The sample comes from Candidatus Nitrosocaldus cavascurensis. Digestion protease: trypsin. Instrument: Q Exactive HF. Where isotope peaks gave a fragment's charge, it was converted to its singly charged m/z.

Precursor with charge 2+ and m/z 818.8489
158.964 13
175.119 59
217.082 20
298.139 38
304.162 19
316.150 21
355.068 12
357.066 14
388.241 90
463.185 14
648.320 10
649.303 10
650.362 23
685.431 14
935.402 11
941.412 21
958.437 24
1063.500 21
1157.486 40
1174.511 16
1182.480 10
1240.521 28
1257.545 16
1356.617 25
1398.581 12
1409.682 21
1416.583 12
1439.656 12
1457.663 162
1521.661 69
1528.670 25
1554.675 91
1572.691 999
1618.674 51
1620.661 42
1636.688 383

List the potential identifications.
DTVM(+15.99)SEYEYN(+0.98)GRR
Probability correct: 95%

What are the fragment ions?
175.119 y1, 217.082 b2, 298.139 b3-H2O, 316.150 b3, 388.241 y3, 463.185 b4, 649.303 y5-NH3, 941.412 y7-NH3, 958.437 y7, 1157.486 y9-NH3, 1174.511 y9, 1257.545 y10-CH4SO, 1356.617 y11-CH4SO, 1398.581 b12-CH4SO, 1457.663 y12-CH4SO, 1521.661 y12, 1636.688 prec

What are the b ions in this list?
b2, b3 and b4.

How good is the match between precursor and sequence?
Calculated m/z 818.8490 implies an error of -0.2 ppm.